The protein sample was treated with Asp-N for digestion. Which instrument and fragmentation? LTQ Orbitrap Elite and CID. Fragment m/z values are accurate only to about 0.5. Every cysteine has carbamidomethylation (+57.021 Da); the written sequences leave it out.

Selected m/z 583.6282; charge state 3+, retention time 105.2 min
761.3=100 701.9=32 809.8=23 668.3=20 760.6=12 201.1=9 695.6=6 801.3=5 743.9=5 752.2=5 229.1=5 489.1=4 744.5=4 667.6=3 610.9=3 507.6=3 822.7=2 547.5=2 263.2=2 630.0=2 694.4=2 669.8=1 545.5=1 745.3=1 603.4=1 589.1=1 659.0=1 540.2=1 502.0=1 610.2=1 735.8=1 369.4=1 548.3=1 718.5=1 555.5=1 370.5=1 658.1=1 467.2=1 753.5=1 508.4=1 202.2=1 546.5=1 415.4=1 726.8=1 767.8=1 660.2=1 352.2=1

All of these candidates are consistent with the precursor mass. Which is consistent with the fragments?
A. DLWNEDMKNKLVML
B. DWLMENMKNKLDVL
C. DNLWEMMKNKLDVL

Select A (DLWNEDMKNKLVML).

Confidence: 99%
Annotated peaks:
  201.1 a2
  229.1 b2
  489.1 y8 2+
  610.9 y10 2+
  668.3 y11 2+
  743.9 b12 2+
  761.3 y12 2+
  809.8 b13 2+